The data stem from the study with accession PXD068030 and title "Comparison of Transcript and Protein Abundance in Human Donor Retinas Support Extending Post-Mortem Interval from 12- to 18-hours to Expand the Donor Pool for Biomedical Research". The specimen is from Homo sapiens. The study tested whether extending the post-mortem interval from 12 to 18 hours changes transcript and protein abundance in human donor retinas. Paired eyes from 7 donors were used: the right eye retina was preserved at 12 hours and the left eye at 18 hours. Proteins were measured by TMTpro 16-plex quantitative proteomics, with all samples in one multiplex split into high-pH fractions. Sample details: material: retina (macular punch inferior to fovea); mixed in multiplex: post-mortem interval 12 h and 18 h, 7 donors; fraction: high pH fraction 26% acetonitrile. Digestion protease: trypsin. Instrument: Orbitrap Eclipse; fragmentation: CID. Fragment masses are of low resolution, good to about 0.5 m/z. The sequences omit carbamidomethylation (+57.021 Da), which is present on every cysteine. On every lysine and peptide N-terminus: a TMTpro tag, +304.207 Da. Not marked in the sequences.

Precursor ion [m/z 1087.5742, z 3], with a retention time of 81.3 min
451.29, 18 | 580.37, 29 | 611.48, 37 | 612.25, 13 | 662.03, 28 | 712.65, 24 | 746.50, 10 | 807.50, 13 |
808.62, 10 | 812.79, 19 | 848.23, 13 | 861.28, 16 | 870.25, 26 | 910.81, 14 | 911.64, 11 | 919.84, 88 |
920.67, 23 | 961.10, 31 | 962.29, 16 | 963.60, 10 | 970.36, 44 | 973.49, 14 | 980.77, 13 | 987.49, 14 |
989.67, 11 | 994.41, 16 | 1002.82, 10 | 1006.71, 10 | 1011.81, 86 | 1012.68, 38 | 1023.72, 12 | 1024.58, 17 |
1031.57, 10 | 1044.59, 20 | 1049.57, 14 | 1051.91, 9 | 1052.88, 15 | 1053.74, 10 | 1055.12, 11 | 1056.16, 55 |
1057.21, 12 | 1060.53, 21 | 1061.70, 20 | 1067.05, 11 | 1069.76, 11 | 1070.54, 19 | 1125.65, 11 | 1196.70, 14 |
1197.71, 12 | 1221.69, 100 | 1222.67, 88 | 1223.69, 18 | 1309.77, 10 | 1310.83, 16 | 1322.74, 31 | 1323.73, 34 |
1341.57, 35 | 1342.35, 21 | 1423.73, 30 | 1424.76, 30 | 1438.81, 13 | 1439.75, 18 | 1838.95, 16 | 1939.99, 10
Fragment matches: 451.29 = y1 +K; 580.37 = y2 +E; 807.50 = y4 +QV; 1023.72 = y6 +SE; 1221.69 = y8 +PT; 611.48 = y8^2; 1322.74 = y9 +T; 662.03 = y9^2; 1423.73 = y10 +T; 712.65 = y10^2; 848.23 = y13^2 +GDV; 746.50 = b4; 1049.57 = b7 +DTS; 1196.70 = b8 +F; 1309.77 = b9 +L; 1438.81 = b10 +E; 812.79 = b12^2 +QG; 870.25 = b13^2 +D; 919.84 = b14^2 +V; 970.36 = b15^2 +T; 1341.57 = b22^2; 1031.57 = b7-H2O; 961.10 = b15-H2O^2; 1011.81 = b16-H2O^2; 1197.71 = b8+i; 1222.67 = y8+i; 1424.76 = y10+i
Peptide candidates:
* LQSLDTSFLEQGDVTTPTSEQVEK [99%]
Modified residues: only the fixed ones | Molecular formula: C129[13C]14H232N30[15N]4O51 | Calculated monoisotopic mass: 3259.6957 Da | Precursor mass error: +1.6 ppm | Intensity explained: 59% | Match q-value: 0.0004 | Observed mass: 3259.701 Da